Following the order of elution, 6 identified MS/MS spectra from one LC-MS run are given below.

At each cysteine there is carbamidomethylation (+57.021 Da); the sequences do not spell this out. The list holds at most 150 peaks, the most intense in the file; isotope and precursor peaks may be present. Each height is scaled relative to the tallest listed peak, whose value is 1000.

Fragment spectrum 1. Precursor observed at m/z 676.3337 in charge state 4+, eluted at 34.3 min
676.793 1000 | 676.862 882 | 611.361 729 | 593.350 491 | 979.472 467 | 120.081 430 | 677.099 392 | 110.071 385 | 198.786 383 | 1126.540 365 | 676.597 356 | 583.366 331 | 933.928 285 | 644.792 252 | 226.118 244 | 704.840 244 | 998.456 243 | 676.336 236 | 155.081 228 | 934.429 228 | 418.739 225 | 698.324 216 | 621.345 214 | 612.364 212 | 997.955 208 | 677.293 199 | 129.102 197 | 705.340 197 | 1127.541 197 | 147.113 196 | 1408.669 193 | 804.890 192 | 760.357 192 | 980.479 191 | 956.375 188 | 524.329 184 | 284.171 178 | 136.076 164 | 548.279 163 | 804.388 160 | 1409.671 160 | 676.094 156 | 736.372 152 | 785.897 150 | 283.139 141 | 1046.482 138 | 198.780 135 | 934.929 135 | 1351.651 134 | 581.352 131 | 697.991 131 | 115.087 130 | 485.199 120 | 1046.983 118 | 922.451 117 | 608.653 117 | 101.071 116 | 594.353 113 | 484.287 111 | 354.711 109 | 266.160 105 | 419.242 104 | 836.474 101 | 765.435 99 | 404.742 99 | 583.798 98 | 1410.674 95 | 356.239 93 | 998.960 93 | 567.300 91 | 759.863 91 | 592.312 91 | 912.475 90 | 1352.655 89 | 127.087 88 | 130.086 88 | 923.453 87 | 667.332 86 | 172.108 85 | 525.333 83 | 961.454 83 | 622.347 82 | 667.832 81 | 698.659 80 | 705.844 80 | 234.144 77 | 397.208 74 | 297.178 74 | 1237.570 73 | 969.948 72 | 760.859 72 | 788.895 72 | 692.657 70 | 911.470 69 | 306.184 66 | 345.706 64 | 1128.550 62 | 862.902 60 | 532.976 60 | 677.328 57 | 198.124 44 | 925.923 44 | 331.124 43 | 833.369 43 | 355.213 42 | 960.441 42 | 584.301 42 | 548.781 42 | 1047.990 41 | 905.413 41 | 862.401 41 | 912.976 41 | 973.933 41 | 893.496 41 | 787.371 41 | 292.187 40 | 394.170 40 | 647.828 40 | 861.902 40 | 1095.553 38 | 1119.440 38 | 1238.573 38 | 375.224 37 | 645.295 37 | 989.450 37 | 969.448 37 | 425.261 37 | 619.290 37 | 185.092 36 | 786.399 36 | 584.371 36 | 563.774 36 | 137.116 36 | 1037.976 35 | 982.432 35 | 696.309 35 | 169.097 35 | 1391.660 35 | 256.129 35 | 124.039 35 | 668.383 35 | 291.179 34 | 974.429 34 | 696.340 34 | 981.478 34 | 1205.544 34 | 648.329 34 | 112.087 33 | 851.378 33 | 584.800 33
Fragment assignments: y1+ 147.113, y2+ 284.171, y4+ 484.287, y5+ 621.345, y6+ 736.372, y7+ 922.451, y8+ 979.472, y9+ 1126.540, y9++ 563.774, y12+ 1408.669, y12++ 704.840, y14++ 804.388, y15++ 861.902, y16++ 905.413, y17++ 933.928, y18++ 969.448, y19++ 997.955, y20++ 1046.482, y20+++ 697.991, b3+ 356.239, b5+ 524.329, b6+ 611.361, b6++ 306.184, b7++ 354.711, b8+ 765.435, b9+ 836.474, b9++ 418.739, b10+ 893.496, b12+ 1095.553, b12++ 548.279, b13++ 583.798, b14++ 647.828, b17++ 788.895, y1-H2O+ 129.102, y1-NH3+ 130.086, y2-H2O+ 266.160, y8-H2O+ 961.454, y10-NH3+ 1237.570, y10-NH3++ 619.290, y13-H2O++ 759.863, y13-NH3++ 760.357, y18-H2O++ 960.441, y19-NH3++ 989.450, b6-H2O+ 593.350, b6-H2O++ 297.178, b7-H2O++ 345.706, b15-H2O++ 667.332, a6+ 583.366, prec++++ 676.336, internal-PG-CO 127.087, internal-PG 155.081, internal-AP 169.097, internal-SP 185.092, internal-PQ-CO 198.124, internal-PQ 226.118, internal-PAS 256.129, internal-QGP 283.139, internal-AGSD 331.124, internal-PGAGSD 485.199, Q immonium 101.071, H immonium 110.071, R-NH3 immonium 112.087, F immonium 120.081, b7++ M+1 355.213, b9++ M+1 419.242, b5+ M+1 525.333, b12++ M+1 548.781, b13++ M+1 584.301, a6+ M+1 584.371, b13++ M+2 584.800, b6-H2O+ M+1 594.353, b6+ M+1 612.364, y5+ M+1 622.347, b14++ M+1 648.329, b15-H2O++ M+1 667.832, y20+++ M+1 698.324, y20+++ M+2 698.659, y12++ M+1 705.340, y12++ M+2 705.844, y13-NH3++ M+1 760.859, y14++ M+1 804.890, y15++ M+1 862.401, y15++ M+2 862.902, y7+ M+1 923.453, y17++ M+1 934.429, y17++ M+2 934.929, y18++ M+1 969.948, y8+ M+1 980.479, y8+ M+2 981.478, y19++ M+1 998.456, y19++ M+2 998.960, y20++ M+1 1046.983, y9+ M+1 1127.541, y9+ M+2 1128.550, y10-NH3+ M+1 1238.573, y12+ M+1 1409.671, y12+ M+2 1410.674
Best match: RKAPASPGAGSDAQGPQFGWDHSLHK [99%]
Intensity explained: 66% | Bond coverage: 19 of 25 | Source protein: DDB1- and CUL4-associated factor 12 (DCAF12, Q5T6F0) | Stretches of unproven order: R1-A3, P4-A5, G15-Q17, S23-L24

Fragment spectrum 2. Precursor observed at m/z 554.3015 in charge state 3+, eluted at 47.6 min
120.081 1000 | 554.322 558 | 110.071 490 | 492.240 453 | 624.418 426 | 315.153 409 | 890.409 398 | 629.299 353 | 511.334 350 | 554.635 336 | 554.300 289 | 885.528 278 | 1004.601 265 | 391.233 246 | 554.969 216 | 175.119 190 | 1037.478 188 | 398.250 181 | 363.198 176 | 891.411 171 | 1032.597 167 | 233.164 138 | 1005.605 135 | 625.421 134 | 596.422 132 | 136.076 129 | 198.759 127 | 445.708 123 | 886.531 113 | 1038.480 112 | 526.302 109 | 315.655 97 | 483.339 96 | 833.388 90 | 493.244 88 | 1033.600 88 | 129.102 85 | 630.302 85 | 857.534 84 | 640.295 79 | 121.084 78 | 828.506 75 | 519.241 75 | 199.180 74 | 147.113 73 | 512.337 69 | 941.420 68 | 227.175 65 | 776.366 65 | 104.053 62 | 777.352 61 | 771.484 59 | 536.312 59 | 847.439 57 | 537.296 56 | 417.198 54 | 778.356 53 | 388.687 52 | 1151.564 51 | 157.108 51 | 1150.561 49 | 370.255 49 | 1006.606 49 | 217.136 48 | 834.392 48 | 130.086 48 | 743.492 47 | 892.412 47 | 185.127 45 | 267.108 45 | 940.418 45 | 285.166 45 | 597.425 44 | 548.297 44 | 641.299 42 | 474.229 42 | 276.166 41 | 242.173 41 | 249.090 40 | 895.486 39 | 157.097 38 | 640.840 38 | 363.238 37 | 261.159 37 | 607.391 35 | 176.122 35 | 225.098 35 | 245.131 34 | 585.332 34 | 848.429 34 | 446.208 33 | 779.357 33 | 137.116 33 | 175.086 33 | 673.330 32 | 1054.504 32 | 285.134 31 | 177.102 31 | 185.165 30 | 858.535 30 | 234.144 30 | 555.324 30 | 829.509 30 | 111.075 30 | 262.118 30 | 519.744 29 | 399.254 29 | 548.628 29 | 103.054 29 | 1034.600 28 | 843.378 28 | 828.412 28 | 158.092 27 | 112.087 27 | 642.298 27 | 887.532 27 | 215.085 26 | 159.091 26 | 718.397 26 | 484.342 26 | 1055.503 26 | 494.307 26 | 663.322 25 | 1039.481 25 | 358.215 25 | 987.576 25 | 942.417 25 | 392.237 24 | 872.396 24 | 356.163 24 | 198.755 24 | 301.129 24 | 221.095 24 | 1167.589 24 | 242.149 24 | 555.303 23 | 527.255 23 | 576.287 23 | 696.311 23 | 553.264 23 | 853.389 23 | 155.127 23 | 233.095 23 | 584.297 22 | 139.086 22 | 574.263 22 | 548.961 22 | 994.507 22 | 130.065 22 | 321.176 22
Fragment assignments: y1+ 175.119, y2+ 276.166, y3+ 363.198, y4+ 492.240, y5+ 629.299, y5++ 315.153, y6+ 776.366, y6++ 388.687, y7+ 833.388, y7++ 417.198, y8+ 890.409, y8++ 445.708, y9+ 1037.478, y9++ 519.241, y10+ 1150.561, b2+ 285.166, b3+ 398.250, b4+ 511.334, b5+ 624.418, b6+ 771.484, b7+ 828.506, b8+ 885.528, b9+ 1032.597, b10++ 585.332, y1-H2O+ 157.108, y1-NH3+ 158.092, y4-H2O+ 474.229, y8-H2O+ 872.396, b4-NH3+ 494.307, b5-NH3+ 607.391, a3+ 370.255, a4+ 483.339, a5+ 596.422, a6+ 743.492, a8+ 857.534, a9+ 1004.601, prec-H2O+++ 548.297, prec+++ 554.300, internal-LI-CO 199.180, internal-LI 227.175, internal-LF-CO 233.164, internal-QL 242.149, internal-LF 261.159, internal-FGG 262.118, internal-HE 267.108, internal-FH 285.134, H immonium 110.071, R-NH3 immonium 112.087, F immonium 120.081, H immonium M+1 111.075, F immonium M+1 121.084, y1+ M+1 176.122, y5++ M+1 315.655, b3+ M+1 399.254, y8++ M+1 446.208, a4+ M+1 484.342, y4+ M+1 493.244, b4+ M+1 512.337, y9++ M+1 519.744, prec-H2O+++ M+1 548.628, prec-H2O+++ M+2 548.961, prec+++ M+1 554.635, prec+++ M+2 554.969, prec+++ M+3 555.303, a5+ M+1 597.425, b5+ M+1 625.421, y5+ M+1 630.302, b7+ M+1 829.509, y7+ M+1 834.392, a8+ M+1 858.535, b8+ M+1 886.531, b8+ M+2 887.532, y8+ M+1 891.411, y8+ M+2 892.412, a9+ M+1 1005.605, a9+ M+2 1006.606, b9+ M+1 1033.600, b9+ M+2 1034.600, y9+ M+1 1038.480, y9+ M+2 1039.481, y10+ M+1 1151.564
Best match: RQLILFGGFHESTR [99%]
Intensity explained: 74% | Bond coverage: 12 of 13 | Source protein: Kelch domain-containing protein 4 (KLHDC4, Q8TBB5) | Stretches of unproven order: R1-Q2
Likely interfering peptide: M(+15.99)TMLLLYHSTMSSK (3+), giving y1+ 147.113, y2+ 234.144, b2+ 249.090, y3+ 321.176, y5+ 553.264, y6+ 640.295, y7+ 777.352, y8+ 940.418

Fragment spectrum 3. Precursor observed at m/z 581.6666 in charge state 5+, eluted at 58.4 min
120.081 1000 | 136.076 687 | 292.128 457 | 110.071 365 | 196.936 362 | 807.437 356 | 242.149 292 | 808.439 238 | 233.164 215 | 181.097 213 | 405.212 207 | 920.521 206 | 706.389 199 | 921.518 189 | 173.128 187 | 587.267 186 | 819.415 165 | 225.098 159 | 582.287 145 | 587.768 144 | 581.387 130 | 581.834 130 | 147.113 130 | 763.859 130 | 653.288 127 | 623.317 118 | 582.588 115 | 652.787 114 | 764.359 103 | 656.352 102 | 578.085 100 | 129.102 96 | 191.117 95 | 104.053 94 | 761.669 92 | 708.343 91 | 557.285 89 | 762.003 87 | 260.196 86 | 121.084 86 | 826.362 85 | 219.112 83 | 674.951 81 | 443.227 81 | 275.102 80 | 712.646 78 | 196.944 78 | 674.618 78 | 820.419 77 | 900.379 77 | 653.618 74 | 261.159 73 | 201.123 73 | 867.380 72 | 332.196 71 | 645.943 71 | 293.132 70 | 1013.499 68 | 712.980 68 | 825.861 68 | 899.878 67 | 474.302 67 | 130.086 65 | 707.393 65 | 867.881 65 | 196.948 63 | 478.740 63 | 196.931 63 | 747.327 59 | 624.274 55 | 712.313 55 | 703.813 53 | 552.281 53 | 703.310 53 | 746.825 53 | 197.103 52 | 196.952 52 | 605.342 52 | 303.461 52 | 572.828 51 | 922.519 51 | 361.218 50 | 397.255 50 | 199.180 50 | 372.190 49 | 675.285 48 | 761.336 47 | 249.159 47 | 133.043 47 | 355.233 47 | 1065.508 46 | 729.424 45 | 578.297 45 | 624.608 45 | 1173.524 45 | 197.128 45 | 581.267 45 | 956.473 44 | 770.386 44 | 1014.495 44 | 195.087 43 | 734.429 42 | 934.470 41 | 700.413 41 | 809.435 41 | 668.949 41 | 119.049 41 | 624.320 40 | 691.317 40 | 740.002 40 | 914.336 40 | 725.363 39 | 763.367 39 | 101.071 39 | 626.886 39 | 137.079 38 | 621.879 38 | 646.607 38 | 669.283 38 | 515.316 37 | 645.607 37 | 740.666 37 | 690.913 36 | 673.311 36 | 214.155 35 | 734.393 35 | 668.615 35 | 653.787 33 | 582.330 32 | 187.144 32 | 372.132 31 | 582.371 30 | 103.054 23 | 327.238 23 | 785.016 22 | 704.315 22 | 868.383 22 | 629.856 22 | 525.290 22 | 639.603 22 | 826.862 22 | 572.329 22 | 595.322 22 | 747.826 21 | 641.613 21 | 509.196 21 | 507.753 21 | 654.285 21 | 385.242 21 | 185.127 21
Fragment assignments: y1+ 147.113, y2+ 260.196, y3+ 397.255, y4+ 557.285, y5+ 656.352, y6+ 819.415, y7+ 956.473, y7++ 478.740, y8+ 1013.499, y9+ 1173.524, y9++ 587.267, y10++ 652.787, y11++ 703.310, y12++ 746.825, y14++ 825.861, y16+++ 645.607, y17+++ 674.618, y18+++ 712.313, y19+++ 761.336, y20+++ 785.016, b2+ 292.128, b3+ 405.212, b4+ 552.281, b5+ 623.317, b6+ 770.386, y1-H2O+ 129.102, y1-NH3+ 130.086, b2-NH3+ 275.102, a5+ 595.322, internal-IS-CO 173.128, internal-FA-CO 191.117, internal-GH 195.087, internal-SH-CO 197.103, internal-IS 201.123, internal-QL-CO 214.155, internal-FA 219.112, internal-SH 225.098, internal-LF-CO 233.164, internal-QL 242.149, internal-LF 261.159, internal-LFA 332.196, internal-SHM(+15.99) 372.132, Q immonium 101.071, M immonium 104.053, H immonium 110.071, F immonium 120.081, C(cam) immonium 133.043, Y immonium 136.076, F immonium M+1 121.084, Y immonium M+1 137.079, b2+ M+1 293.132, y9++ M+1 587.768, b5+ M+1 624.320, y16+++ M+1 645.943, y10++ M+1 653.288, y10++ M+2 653.787, y10++ M+3 654.285, y17+++ M+1 674.951, y17+++ M+2 675.285, y11++ M+1 703.813, y11++ M+2 704.315, y18+++ M+1 712.646, y18+++ M+2 712.980, y12++ M+1 747.327, y12++ M+2 747.826, y19+++ M+1 761.669, y19+++ M+2 762.003, y6+ M+1 820.419, y14++ M+1 826.362, y14++ M+2 826.862, y8+ M+1 1014.495
Best match: YQLFAFISHM(+15.99)GTSTMCGHYVCHIK [99%]
Intensity explained: 59% | Bond coverage: 20 of 23 | Source protein: Ubiquitin carboxyl-terminal hydrolase 5 (USP5, P45974) | Stretches of unproven order: Y1-Q2, H9-M10, G11-T12

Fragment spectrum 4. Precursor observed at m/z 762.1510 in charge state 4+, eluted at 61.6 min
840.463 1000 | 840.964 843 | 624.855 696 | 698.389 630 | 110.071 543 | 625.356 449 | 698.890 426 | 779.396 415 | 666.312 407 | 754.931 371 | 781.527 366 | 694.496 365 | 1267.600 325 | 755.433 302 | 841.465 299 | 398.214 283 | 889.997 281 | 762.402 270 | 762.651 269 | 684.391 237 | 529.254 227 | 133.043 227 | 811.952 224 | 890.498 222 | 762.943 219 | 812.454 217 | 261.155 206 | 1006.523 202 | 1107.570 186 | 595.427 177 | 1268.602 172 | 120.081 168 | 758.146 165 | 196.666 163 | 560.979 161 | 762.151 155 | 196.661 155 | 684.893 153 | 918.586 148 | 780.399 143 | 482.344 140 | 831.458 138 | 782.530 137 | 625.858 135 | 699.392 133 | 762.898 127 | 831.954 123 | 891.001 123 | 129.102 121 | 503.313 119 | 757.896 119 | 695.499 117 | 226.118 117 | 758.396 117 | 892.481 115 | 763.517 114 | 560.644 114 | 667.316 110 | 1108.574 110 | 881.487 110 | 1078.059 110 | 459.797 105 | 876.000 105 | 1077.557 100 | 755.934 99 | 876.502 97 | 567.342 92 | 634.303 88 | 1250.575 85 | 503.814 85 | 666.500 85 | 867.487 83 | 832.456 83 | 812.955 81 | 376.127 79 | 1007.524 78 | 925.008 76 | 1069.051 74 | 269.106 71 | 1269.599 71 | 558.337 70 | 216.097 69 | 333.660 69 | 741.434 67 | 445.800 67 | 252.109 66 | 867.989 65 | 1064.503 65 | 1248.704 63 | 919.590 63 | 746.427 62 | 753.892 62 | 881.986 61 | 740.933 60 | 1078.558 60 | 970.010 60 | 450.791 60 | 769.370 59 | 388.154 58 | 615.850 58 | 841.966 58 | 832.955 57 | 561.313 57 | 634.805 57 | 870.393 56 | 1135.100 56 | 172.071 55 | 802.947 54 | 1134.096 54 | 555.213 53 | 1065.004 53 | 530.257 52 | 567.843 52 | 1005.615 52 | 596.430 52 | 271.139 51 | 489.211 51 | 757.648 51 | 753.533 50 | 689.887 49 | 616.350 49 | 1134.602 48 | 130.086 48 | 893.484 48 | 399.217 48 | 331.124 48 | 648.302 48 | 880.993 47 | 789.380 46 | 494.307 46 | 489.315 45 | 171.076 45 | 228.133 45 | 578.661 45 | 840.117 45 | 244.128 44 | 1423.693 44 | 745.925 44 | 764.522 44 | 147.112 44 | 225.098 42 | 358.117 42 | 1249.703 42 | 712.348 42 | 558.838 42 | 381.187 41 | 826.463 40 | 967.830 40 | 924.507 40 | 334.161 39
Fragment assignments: y1+ 147.112, y2+ 261.155, y3+ 398.214, y4+ 529.254, y5+ 666.312, y5++ 333.660, y6+ 779.396, y7+ 892.481, y8+ 1006.523, y9+ 1107.570, y10+ 1267.600, y10++ 634.303, y12+ 1423.693, y12++ 712.348, y13++ 769.370, y18++ 1064.503, b4+ 482.344, b5+ 595.427, b6+ 694.496, b7+ 781.527, b8+ 918.586, b8++ 459.797, b9+ 1005.615, b9++ 503.313, b10++ 567.342, b11+ 1248.704, b11++ 624.855, b12++ 698.389, b13++ 754.931, b14++ 811.952, b15++ 840.463, b15+++ 560.644, b16++ 889.997, b17++ 970.010, b19++ 1077.557, b20++ 1134.096, y1-H2O+ 129.102, y1-NH3+ 130.086, y2-NH3+ 244.128, y3-NH3+ 381.187, y10-NH3+ 1250.575, b8-H2O++ 450.791, b9-H2O++ 494.307, b10-H2O++ 558.337, b11-H2O++ 615.850, b13-H2O++ 745.925, b14-H2O++ 802.947, b15-H2O++ 831.458, b16-H2O++ 880.993, b16-NH3++ 881.487, b19-NH3++ 1069.051, a6+ 666.500, a7+ 753.533, prec-H2O++++ 757.648, prec-NH3++++ 757.896, prec++++ 762.151, internal-NG 172.071, internal-SQ 216.097, internal-SH 225.098, internal-LN 228.133, internal-HN 252.109, internal-HM 269.106, internal-NGV 271.139, internal-SQD 331.124, internal-CTN-H2O 358.117, internal-CTN 376.127, internal-CTNI 489.211, H immonium 110.071, F immonium 120.081, C(cam) immonium 133.043, y5++ M+1 334.161, y3+ M+1 399.217, b9++ M+1 503.814, y4+ M+1 530.257, b10-H2O++ M+1 558.838, b15+++ M+1 560.979, b15+++ M+2 561.313, b10++ M+1 567.843, b5+ M+1 596.430, b11-H2O++ M+1 616.350, b11++ M+1 625.356, b11++ M+2 625.858, y10++ M+1 634.805, y5+ M+1 667.316, b6+ M+1 695.499, b12++ M+1 698.890, b12++ M+2 699.392, b13-H2O++ M+1 746.427, b13++ M+1 755.433, b13++ M+2 755.934, prec-NH3++++ M+1 758.146, prec-NH3++++ M+2 758.396, prec++++ M+1 762.402, prec++++ M+2 762.651, prec++++ M+3 762.898, y6+ M+1 780.399, b7+ M+1 782.530, b14++ M+1 812.454, b14++ M+2 812.955, b15-H2O++ M+1 831.954, b15-H2O++ M+2 832.456, b15-H2O++ M+3 832.955, b15++ M+1 840.964, b15++ M+2 841.465, b15++ M+3 841.966, b16-NH3++ M+1 881.986, b16++ M+1 890.498, b16++ M+2 891.001, y7+ M+1 893.484, b8+ M+1 919.590, y8+ M+1 1007.524, y18++ M+1 1065.004, b19++ M+1 1078.059, b19++ M+2 1078.558, y9+ M+1 1108.574, b20++ M+1 1134.602, b20++ M+2 1135.100, b11+ M+1 1249.703, y10+ M+1 1268.602, y10+ M+2 1269.599
Best match: RILVLVSHSQDFLNGVCTNIIHMHNK [99%]
Intensity explained: 88% | Bond coverage: 22 of 25 | Source protein: ATP-binding cassette sub-family F member 2 (ABCF2, Q9UG63) | Stretches of unproven order: R1-V4

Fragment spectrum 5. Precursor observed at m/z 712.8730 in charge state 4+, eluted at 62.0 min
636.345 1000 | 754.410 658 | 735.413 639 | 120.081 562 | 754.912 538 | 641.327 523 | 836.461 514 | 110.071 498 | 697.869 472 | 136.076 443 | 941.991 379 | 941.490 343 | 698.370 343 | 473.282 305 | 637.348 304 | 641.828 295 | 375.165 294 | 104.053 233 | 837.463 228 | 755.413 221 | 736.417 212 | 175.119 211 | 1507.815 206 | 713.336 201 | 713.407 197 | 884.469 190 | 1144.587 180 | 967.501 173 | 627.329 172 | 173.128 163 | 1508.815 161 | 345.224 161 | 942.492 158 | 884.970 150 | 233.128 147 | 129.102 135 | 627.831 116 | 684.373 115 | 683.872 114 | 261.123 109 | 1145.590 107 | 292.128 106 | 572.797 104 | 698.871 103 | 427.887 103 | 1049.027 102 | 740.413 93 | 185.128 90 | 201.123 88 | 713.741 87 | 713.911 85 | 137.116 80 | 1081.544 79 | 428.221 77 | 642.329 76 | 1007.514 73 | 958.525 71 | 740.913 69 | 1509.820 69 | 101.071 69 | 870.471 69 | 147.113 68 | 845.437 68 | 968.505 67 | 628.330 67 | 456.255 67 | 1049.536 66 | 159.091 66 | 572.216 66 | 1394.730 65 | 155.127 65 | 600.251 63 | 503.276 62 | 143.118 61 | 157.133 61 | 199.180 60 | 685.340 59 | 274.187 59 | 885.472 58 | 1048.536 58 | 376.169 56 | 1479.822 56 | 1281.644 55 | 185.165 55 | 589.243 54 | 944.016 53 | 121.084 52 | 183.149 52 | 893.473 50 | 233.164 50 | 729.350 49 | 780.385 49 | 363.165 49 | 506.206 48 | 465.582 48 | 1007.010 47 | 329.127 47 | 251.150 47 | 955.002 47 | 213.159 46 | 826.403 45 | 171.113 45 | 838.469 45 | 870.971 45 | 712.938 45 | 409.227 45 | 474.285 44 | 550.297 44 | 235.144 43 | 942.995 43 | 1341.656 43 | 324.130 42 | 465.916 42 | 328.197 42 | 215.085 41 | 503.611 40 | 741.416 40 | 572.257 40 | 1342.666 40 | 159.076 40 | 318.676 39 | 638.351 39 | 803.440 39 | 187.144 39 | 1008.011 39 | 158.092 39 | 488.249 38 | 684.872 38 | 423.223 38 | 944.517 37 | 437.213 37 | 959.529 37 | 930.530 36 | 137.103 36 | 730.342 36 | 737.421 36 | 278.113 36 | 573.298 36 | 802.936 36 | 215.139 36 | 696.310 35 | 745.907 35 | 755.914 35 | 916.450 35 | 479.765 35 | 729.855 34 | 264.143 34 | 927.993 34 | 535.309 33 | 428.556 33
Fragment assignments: y1+ 175.119, y2+ 274.187, y3+ 345.224, y4+ 473.282, y5+ 636.345, y5++ 318.676, y6+ 735.413, y7+ 836.461, y8+ 967.501, y9+ 1081.544, y11+ 1341.656, b4+ 535.309, b6+ 845.437, b6++ 423.223, b7+ 958.525, b7++ 479.765, b9+ 1144.587, b9++ 572.797, b10+ 1281.644, b10++ 641.327, b10+++ 427.887, b11+ 1394.730, b11++ 697.869, b11+++ 465.582, b12+ 1507.815, b12++ 754.410, b12+++ 503.276, b13++ 802.936, b14++ 884.469, b15++ 941.490, b16++ 1007.010, y1-NH3+ 158.092, y3-NH3+ 328.197, y4-NH3+ 456.255, b17-H2O++ 1048.536, b17-NH3++ 1049.027, a7+ 930.530, a12+ 1479.822, internal-IG-CO 143.118, internal-IG 171.113, internal-TV-CO 173.128, internal-TV 201.123, internal-PY-CO 233.128, internal-HL 251.150, internal-PY 261.123, internal-YN 278.113, internal-YQ 292.128, internal-GEH 324.130, internal-YQA 363.165, internal-PYN 375.165, internal-IGEH 437.213, internal-LPYN 488.249, internal-PYNM 506.206, Q immonium 101.071, M immonium 104.053, H immonium 110.071, F immonium 120.081, Y immonium 136.076, F immonium M+1 121.084, internal-PYN M+1 376.169, b10+++ M+1 428.221, b10+++ M+2 428.556, b11+++ M+1 465.916, y4+ M+1 474.285, b12+++ M+1 503.611, b9++ M+1 573.298, y5+ M+1 637.348, y5+ M+2 638.351, b10++ M+1 641.828, b10++ M+2 642.329, b11++ M+1 698.370, b11++ M+2 698.871, y6+ M+1 736.417, y6+ M+2 737.421, b12++ M+1 754.912, b12++ M+2 755.413, b12++ M+3 755.914, b13++ M+1 803.440, y7+ M+1 837.463, y7+ M+2 838.469, b14++ M+1 884.970, b14++ M+2 885.472, b15++ M+1 941.991, b15++ M+2 942.492, b15++ M+3 942.995, b7+ M+1 959.529, y8+ M+1 968.505, b16++ M+1 1007.514, b16++ M+2 1008.011, b17-NH3++ M+1 1049.536, b9+ M+1 1145.590, y11+ M+1 1342.666, b12+ M+1 1508.815, b12+ M+2 1509.820
Best match: HRLQFYIGEHLLPYNMTVYQAVR [98%]
Intensity explained: 80% | Bond coverage: 17 of 22 | Source protein: E3 ubiquitin-protein ligase TRIP12 (TRIP12, Q14669) | Stretches of unproven order: H1-Q4, F5-Y6, G8-E9

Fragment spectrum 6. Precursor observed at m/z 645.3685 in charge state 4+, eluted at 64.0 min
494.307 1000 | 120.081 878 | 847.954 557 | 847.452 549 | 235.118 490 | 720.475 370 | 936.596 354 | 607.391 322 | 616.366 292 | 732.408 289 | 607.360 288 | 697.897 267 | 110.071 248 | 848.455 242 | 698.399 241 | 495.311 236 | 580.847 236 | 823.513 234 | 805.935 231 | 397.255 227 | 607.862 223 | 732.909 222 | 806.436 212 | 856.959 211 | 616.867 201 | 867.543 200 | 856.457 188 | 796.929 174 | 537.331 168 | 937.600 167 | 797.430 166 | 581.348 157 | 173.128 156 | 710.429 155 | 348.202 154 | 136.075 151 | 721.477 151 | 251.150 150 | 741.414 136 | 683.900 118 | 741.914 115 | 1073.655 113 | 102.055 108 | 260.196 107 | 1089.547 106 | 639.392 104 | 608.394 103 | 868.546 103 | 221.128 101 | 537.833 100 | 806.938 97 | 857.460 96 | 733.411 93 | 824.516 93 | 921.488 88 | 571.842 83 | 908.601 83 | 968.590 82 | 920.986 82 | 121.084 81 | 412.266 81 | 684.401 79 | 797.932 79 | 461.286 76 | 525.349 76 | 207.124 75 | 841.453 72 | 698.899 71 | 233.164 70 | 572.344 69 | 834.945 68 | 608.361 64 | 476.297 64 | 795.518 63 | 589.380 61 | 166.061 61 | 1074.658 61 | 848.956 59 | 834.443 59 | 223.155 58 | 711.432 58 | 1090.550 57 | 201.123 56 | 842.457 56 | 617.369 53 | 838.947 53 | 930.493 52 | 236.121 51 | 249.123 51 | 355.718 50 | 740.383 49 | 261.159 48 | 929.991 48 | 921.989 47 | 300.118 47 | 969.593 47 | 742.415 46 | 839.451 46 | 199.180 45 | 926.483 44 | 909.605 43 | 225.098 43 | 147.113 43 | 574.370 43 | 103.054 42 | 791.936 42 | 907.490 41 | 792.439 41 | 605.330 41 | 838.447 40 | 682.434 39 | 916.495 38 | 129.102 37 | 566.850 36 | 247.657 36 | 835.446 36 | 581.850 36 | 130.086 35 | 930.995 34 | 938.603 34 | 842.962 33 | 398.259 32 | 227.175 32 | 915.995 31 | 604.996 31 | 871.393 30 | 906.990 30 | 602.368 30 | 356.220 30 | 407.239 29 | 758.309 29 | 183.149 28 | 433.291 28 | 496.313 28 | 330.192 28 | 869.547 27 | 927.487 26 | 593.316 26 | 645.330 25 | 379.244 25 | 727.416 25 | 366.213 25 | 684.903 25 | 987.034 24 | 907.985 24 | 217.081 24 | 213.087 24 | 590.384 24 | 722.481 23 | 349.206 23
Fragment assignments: y1+ 147.113, y2+ 260.196, y3+ 397.255, y4+ 494.307, y4++ 247.657, y5+ 607.391, y6+ 720.475, y7+ 867.543, y8+ 968.590, b4+ 412.266, b5+ 525.349, b6+ 639.392, b7+ 710.429, b7++ 355.718, b8+ 823.513, b9+ 936.596, b10+ 1073.655, b10++ 537.331, b11++ 580.847, b12++ 616.366, b13++ 697.897, b14++ 741.414, b15++ 805.935, b16++ 856.457, b17++ 929.991, y1-H2O+ 129.102, y1-NH3+ 130.086, y3-H2O+ 379.244, y4-H2O+ 476.297, b11-H2O++ 571.842, b12-H2O++ 607.360, b14-H2O++ 732.408, b15-H2O++ 796.929, b16-H2O++ 847.452, b17-H2O++ 920.986, a7+ 682.434, a8+ 795.518, a9+ 908.601, internal-LL-CO 199.180, internal-PH-CO 207.124, internal-SE 217.081, internal-TF-CO 221.128, internal-LH-CO 223.155, internal-HS 225.098, internal-LL 227.175, internal-FL-CO 233.164, internal-PH 235.118, internal-TF 249.123, internal-LH 251.150, internal-FL 261.159, internal-LPH 348.202, internal-LLPH 461.286, E immonium 102.055, H immonium 110.071, F immonium 120.081, Y immonium 136.075, F immonium M+1 121.084, internal-PH M+1 236.121, internal-LPH M+1 349.206, b7++ M+1 356.220, y3+ M+1 398.259, y4+ M+1 495.311, y4+ M+2 496.313, b10++ M+1 537.833, b11-H2O++ M+1 572.344, b11++ M+1 581.348, b11++ M+2 581.850, b12-H2O++ M+1 607.862, b12-H2O++ M+2 608.361, y5+ M+1 608.394, b12++ M+1 616.867, b12++ M+2 617.369, b13++ M+1 698.399, b13++ M+2 698.899, b7+ M+1 711.432, y6+ M+1 721.477, y6+ M+2 722.481, b14-H2O++ M+1 732.909, b14-H2O++ M+2 733.411, b14++ M+1 741.914, b14++ M+2 742.415, b15-H2O++ M+1 797.430, b15-H2O++ M+2 797.932, b15++ M+1 806.436, b15++ M+2 806.938, b8+ M+1 824.516, b16-H2O++ M+1 847.954, b16-H2O++ M+2 848.455, b16-H2O++ M+3 848.956, b16++ M+1 856.959, b16++ M+2 857.460, y7+ M+1 868.546, y7+ M+2 869.547, a9+ M+1 909.605, b17-H2O++ M+1 921.488, b17-H2O++ M+2 921.989, b17++ M+1 930.493, b17++ M+2 930.995, b9+ M+1 937.600, b9+ M+2 938.603, y8+ M+1 969.593, b10+ M+1 1074.658
Best match: RAALLNAILHSAYSETFLLPHLK [99%]
Intensity explained: 87% | Bond coverage: 19 of 22 | Source protein: Nucleolar protein 11 (NOL11, Q9H8H0) | Stretches of unproven order: R1-L4

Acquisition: Organism: Homo sapiens. The enzyme used for digestion was trypsin. Acquired with HCD fragmentation.